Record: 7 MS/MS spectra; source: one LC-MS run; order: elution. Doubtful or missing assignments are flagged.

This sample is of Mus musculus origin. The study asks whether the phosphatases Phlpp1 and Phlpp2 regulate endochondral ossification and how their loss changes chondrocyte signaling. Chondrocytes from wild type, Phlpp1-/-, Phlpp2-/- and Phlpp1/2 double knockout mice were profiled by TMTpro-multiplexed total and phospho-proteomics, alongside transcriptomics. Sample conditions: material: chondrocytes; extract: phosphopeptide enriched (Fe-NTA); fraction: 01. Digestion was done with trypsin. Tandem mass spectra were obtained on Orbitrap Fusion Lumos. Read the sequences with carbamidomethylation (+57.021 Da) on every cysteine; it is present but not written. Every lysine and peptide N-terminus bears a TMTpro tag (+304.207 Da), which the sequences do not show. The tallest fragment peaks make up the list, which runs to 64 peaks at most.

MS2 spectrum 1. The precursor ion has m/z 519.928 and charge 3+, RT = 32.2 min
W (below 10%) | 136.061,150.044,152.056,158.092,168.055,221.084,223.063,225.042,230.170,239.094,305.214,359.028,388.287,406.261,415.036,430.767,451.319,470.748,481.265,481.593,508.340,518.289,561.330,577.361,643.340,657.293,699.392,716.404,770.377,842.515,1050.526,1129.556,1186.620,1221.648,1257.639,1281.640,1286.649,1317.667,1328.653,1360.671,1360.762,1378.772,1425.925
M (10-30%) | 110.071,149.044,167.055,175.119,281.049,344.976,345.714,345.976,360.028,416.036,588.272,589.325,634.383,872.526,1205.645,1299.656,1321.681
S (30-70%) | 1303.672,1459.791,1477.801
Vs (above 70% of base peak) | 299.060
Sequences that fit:
1. TQRLS(ph)PNSDR (very strong)
Labelled peaks: 588.272 y5; 872.526 b5-H3PO4; 175.119 y1; 345.714 b3²⁺; 643.340 b9-H3PO4²⁺; 770.377 y7-H3PO4; 305.214 intact tag; 657.293 y6-H3PO4; 406.261 b1; 158.092 y1-NH3; 1050.526 b6-NH3

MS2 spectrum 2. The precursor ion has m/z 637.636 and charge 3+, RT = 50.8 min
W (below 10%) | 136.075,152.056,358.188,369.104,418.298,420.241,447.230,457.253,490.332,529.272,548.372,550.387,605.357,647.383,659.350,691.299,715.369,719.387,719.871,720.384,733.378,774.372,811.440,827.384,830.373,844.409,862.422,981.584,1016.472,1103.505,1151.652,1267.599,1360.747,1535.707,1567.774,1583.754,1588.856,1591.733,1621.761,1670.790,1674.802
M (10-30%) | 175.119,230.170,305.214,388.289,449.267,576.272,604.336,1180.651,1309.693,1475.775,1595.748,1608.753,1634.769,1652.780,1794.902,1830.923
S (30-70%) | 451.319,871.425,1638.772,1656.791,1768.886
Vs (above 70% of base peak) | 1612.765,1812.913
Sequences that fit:
1. ATS(ph)FSSVRDESNAR (weak)
2. AT(ph)SFSSVRDESNAR (weak)
The doubt is over which residue is modified.
Labelled peaks under the best match: 305.214 intact tag; 175.119 y1; 576.272 y5; 691.299 y6; 1267.599 y11; 447.230 y4; 830.373 y7-NH3; 1567.774 b12-H3PO4; 1103.505 y10-NH3; 1016.472 y9-NH3

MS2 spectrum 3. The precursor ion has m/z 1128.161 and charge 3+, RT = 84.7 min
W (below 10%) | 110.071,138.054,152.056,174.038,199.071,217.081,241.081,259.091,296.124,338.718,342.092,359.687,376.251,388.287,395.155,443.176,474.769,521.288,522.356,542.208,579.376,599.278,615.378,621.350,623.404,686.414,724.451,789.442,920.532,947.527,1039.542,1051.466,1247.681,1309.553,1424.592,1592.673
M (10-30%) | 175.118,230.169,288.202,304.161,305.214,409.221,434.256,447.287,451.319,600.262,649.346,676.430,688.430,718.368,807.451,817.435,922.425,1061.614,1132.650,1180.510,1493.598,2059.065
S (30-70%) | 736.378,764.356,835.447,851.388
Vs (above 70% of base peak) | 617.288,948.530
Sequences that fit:
1. ESQSVLIADGDGSEVS(ph)DEEEASFPSEER (strong)
Labelled peaks: 617.288 y5; 948.530 b6; 835.447 b5; 736.378 b4; 764.356 y6; 851.388 y7; 1061.614 b7; 304.161 y2; 922.425 y8; 718.368 b4-H2O; 434.256 b1; 175.118 y1; 649.346 b3; 817.435 b5-H2O; 600.262 y5-NH3; 807.451 a5; 1132.650 b8; 305.214 intact tag; 1180.510 y10; 1493.598 y13-H3PO4; 1051.466 y9; 241.081 internal EE-H2O; 259.091 internal EE; 521.288 b2; 1309.553 y11; 1592.673 y14-H3PO4; 443.176 internal PSEE; 1247.681 b9; 217.081 internal SE; 599.278 y5-H2O; 920.532 a6; 199.071 internal SE-H2O; 621.350 a3

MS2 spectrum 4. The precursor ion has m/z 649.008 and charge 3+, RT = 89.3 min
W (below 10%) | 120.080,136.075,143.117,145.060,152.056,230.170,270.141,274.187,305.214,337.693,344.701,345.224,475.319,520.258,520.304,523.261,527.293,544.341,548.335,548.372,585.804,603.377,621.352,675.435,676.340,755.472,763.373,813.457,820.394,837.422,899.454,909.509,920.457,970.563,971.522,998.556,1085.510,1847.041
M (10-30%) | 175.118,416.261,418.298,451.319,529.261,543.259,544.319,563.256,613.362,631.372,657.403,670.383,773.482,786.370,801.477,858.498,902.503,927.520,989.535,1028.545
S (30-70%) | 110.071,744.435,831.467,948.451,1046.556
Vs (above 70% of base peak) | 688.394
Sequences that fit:
1. LGS(ph)SGLGSASSIQAAVR (moderate)
2. LGSS(ph)GLGSASSIQAAVR (very weak)
The doubt is over which residue is modified.
Labelled peaks under the best match: 688.394 b5-H3PO4; 831.467 y8; 1046.556 y11; 744.435 y7; 786.370 b5; 544.319 y5; 902.503 y9; 801.477 b6-H3PO4; 657.403 y6; 858.498 b7-H3PO4; 416.261 y4; 989.535 y10; 418.298 b1; 175.118 y1; 631.372 b4-H3PO4; 1028.545 y11-H2O; 345.224 y3; 475.319 b2; 305.214 intact tag; 527.293 y5-NH3; 899.454 b6; 274.187 y2; 544.341 b3-H3PO4; 971.522 y10-H2O; 813.457 y8-H2O; 145.060 internal SG

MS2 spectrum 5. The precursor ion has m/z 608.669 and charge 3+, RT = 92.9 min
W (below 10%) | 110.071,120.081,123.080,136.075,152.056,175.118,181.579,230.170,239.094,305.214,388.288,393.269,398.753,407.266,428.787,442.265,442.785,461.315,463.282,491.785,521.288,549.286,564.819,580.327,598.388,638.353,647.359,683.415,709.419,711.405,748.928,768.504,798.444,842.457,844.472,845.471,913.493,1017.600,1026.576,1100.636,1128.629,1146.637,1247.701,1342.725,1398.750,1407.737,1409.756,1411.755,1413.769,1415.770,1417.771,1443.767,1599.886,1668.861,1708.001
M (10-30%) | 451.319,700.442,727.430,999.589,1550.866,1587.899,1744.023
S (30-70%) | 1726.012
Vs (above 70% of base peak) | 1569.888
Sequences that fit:
1. RLGS(ph)LADEFK (very strong)
Labelled peaks: 999.589 b7-H3PO4; 700.442 b4-H3PO4; 451.319 y1; 727.430 y3; 598.388 y2; 407.266 b5-H3PO4²⁺; 842.457 y4; 564.819 b8-H3PO4²⁺; 120.081 F immonium; 305.214 intact tag; 442.785 b6-H3PO4²⁺; 1128.629 b8-H3PO4; 709.419 y3-H2O; 913.493 y5; 1026.576 y6; 549.286 b7²⁺; 638.353 b9-H3PO4²⁺; 461.315 b1

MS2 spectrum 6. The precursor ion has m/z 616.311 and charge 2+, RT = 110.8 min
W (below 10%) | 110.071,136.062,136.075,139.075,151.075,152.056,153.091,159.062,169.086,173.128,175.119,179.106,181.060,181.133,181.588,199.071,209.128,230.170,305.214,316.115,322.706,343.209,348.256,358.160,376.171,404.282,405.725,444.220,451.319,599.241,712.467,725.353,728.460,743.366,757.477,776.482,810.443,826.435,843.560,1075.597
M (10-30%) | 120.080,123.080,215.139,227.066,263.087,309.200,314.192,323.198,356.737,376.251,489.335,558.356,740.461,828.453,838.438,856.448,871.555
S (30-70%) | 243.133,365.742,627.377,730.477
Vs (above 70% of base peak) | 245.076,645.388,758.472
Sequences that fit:
1. ALS(ph)SILED (very strong)
Labelled peaks: 758.472 b5-H3PO4; 645.388 b4-H3PO4; 245.076 y2-H2O; 243.133 internal LE; 376.251 b1; 215.139 internal LE-CO; 871.555 b6-H3PO4; 558.356 b3-H3PO4; 856.448 b5; 489.335 b2; 828.453 a5; 838.438 b5-H2O; 263.087 y2; 305.214 intact tag; 725.353 b4-H2O; 348.256 a1; 743.366 b4; 358.160 y3-H2O; 376.171 y3

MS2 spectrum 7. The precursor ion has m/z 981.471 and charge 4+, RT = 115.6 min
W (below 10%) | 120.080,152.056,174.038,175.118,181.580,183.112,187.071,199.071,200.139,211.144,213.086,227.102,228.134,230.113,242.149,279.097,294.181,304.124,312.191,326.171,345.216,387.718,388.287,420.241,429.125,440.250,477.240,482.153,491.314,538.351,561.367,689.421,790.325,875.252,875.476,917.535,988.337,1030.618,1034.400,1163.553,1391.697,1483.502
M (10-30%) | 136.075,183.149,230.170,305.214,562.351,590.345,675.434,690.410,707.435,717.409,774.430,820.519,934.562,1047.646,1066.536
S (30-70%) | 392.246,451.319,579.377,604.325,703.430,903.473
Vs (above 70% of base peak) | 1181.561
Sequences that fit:
1. SPDLGEYDPLTQADSDES(ph)EDDLVLNLQQK (weak)
2. SPDLGEYDPLTQADS(ph)DESEDDLVLNLQQK (weak)
3. SPDLGEYDPLT(ph)QADSDESEDDLVLNLQQK (very weak)
The doubt is over which residue is modified.
Labelled peaks under the best match: 1181.561 b8; 451.319 y1; 903.473 b6; 392.246 b1; 579.377 y2; 604.325 b3; 717.409 b4; 707.435 y3; 934.562 y5; 1047.646 y6; 1066.536 b7; 562.351 y2-NH3; 774.430 b5; 136.075 Y immonium; 820.519 y4; 690.410 y3-NH3; 305.214 intact tag; 183.149 internal PL-CO; 1163.553 b8-H2O; 1391.697 b10; 228.134 internal LN; 1030.618 y6-NH3; 294.181 internal PLT-H2O; 312.191 internal PLT; 187.071 internal GE; 875.476 a6; 213.086 internal PD; 211.144 internal PL; 689.421 y3-H2O; 917.535 y5-NH3; 561.367 y2-H2O; 440.250 internal PLTQ; 200.139 internal LN-CO; 279.097 internal YD; 326.171 internal PDL; 242.149 internal LQ; 230.113 internal TQ